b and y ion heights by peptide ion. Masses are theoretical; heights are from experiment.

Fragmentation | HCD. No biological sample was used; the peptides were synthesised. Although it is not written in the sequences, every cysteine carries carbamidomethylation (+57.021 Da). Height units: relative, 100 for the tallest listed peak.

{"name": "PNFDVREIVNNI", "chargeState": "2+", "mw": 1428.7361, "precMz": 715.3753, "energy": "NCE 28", "MZ": [132.102, 212.103, 246.145, 359.171, 360.188, 429.709, 459.256, 474.198, 486.251, 535.785, 536.293, 573.267, 592.807, 649.828, 729.368, 857.484, 858.410, 956.552, 971.495, 1070.563, 1071.579, 1184.606, 1218.648, 1298.649, 1332.691], "height": [6, 68, 41, 14, 32, 13, 10, 31, 23, 30, 16, 4, 57, 60, 9, 18, 16, 28, 55, 100, 69, 61, 45, 15, 29], "ion": ["y1+", "b2+", "y2+", "b3+", "y3+", "b7++", "y4+", "b4+", "b8++", "b9++", "y9++", "b5+", "b10++", "b11++", "b6+", "y7+", "b7+", "y8+", "b8+", "b9+", "y9+", "b10+", "y10+", "b11+", "y11+"]}

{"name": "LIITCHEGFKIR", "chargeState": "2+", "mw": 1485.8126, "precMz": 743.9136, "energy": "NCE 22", "MZ": [175.119, 227.175, 288.203, 340.259, 523.764, 574.287, 620.388, 630.830, 687.372, 738.397, 749.430, 867.439, 886.489, 1046.520, 1147.568, 1260.652], "height": [73, 31, 8, 9, 10, 47, 17, 100, 14, 14, 19, 16, 27, 23, 31, 24], "ion": ["y1+", "b2+", "y2+", "b3+", "y8++", "y9++", "y5+", "y10++", "y11++", "b6+", "y6+", "b7+", "y7+", "y8+", "y9+", "y10+"]}

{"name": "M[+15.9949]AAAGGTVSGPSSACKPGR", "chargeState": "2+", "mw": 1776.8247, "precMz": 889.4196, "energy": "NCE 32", "MZ": [175.119, 219.080, 290.117, 329.193, 361.154, 457.288, 576.245, 617.319, 688.356, 709.346, 744.865, 780.383, 959.473, 1016.494, 1103.526, 1202.595, 1303.642, 1360.664, 1417.685, 1488.722], "height": [5, 41, 37, 60, 14, 8, 4, 5, 4, 14, 22, 30, 27, 58, 100, 36, 12, 21, 50, 27], "ion": ["y1+", "b2+", "b3+", "y3+", "b4+", "y4+", "b7+", "y5+", "y6+", "y15++", "y16++", "y17++", "y9+", "y10+", "y11+", "y12+", "y13+", "y14+", "y15+", "y16+"]}

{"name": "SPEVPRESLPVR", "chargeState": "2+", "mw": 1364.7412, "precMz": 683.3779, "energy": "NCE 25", "MZ": [175.119, 185.092, 314.135, 371.240, 413.203, 477.280, 526.814, 571.356, 591.336, 596.322, 639.862, 666.357, 700.399, 795.400, 995.516, 1191.637], "height": [46, 4, 12, 4, 11, 16, 100, 12, 18, 4, 5, 4, 6, 8, 13, 27], "ion": ["y1+", "b2+", "b3+", "y3+", "b4+", "y8++", "y9++", "y5+", "y10++", "b11++", "y11++", "b6+", "y6+", "b7+", "b9+", "b11+"]}

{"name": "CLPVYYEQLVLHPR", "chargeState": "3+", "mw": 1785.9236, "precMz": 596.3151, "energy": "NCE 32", "MZ": [175.119, 272.172, 274.122, 409.231, 522.315, 577.819, 621.383, 633.307, 659.351, 708.885, 734.467, 757.412, 862.526, 991.568, 1154.632, 1317.695], "height": [29, 100, 50, 73, 81, 13, 68, 8, 34, 9, 42, 76, 39, 65, 48, 51], "ion": ["y1+", "y2+", "b2+", "y3+", "y4+", "y9++", "y5+", "b5+", "y10++", "y11++", "y6+", "y12++", "y7+", "y8+", "y9+", "y10+"]}

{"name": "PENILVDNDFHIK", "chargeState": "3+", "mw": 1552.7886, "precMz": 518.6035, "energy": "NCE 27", "MZ": [147.113, 227.103, 260.197, 272.666, 330.179, 341.146, 387.201, 397.256, 444.714, 454.230, 494.248, 544.324, 550.790, 567.314, 607.332, 647.807, 659.351, 664.354, 666.382, 704.349, 728.875, 773.394, 781.409, 888.421, 987.489, 1010.479, 1100.573, 1157.547], "height": [10, 15, 10, 3, 3, 29, 18, 10, 23, 100, 14, 21, 7, 83, 1, 9, 19, 6, 12, 3, 3, 29, 9, 82, 34, 2, 7, 1], "ion": ["y1+", "b2+", "y2+", "y4++", "y5++", "b3+", "y6++", "y3+", "y7++", "b4+", "y8++", "y4+", "y9++", "b5+", "y10++", "b11++", "y5+", "y11++", "b6+", "b12++", "y12++", "y6+", "b7+", "y7+", "y8+", "b9+", "y9+", "b10+"]}

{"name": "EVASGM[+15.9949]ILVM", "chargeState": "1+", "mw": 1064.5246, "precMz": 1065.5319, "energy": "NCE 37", "MZ": [150.058, 229.118, 249.127, 300.155, 444.209, 591.244, 622.330, 704.328], "height": [10, 67, 38, 25, 61, 100, 26, 26], "ion": ["y1+", "b2+", "y2+", "b3+", "b5+", "b6+", "y5+", "b7+"]}

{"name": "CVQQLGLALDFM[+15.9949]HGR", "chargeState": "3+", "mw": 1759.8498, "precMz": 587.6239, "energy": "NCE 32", "MZ": [175.119, 232.140, 258.621, 260.106, 332.155, 369.199, 388.165, 389.669, 446.211, 481.729, 516.224, 516.235, 538.271, 566.782, 623.324, 629.308, 663.303, 686.329, 687.353, 751.383, 778.330, 799.413, 870.450, 891.414, 962.451, 1075.535, 1132.557, 1245.630, 1245.641], "height": [11, 31, 2, 83, 23, 34, 41, 22, 37, 47, 46, 46, 16, 72, 48, 15, 63, 34, 28, 18, 100, 12, 9, 65, 70, 11, 41, 18, 18], "ion": ["y1+", "y2+", "y4++", "b2+", "y5++", "y3+", "b3+", "y6++", "y7++", "y8++", "b4+", "y4+", "y9++", "y10++", "y11++", "b5+", "y5+", "b6+", "y12++", "y13++", "y6+", "b7+", "b8+", "y7+", "y8+", "y9+", "y10+", "b11+", "y11+"]}

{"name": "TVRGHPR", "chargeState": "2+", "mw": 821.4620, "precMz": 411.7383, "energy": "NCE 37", "MZ": [175.119, 201.123, 233.630, 272.172, 276.156, 311.680, 357.224, 361.214, 409.231, 414.246, 466.252, 551.305, 622.353], "height": [97, 25, 6, 83, 7, 9, 26, 6, 6, 23, 93, 100, 7], "ion": ["y1+", "b2+", "y4++", "y2+", "b5++", "y5++", "b3+", "y6++", "y3+", "b4+", "y4+", "b5+", "y5+"]}

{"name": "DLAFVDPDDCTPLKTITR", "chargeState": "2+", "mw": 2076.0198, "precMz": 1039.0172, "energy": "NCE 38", "MZ": [175.119, 229.118, 276.167, 300.155, 389.251, 447.224, 490.298, 545.308, 546.292, 602.821, 618.393, 660.335, 661.319, 708.861, 731.477, 766.375, 828.530, 929.578, 1089.609, 1204.635, 1319.662, 1416.715, 1531.742, 1630.811], "height": [8, 86, 6, 100, 7, 13, 17, 2, 1, 6, 9, 3, 1, 22, 2, 3, 40, 9, 21, 17, 6, 43, 7, 2], "ion": ["y1+", "b2+", "y2+", "b3+", "y3+", "b4+", "y4+", "y9++", "b5+", "y10++", "y5+", "y11++", "b6+", "y12++", "y6+", "y13++", "y7+", "y8+", "y9+", "y10+", "y11+", "y12+", "y13+", "y14+"]}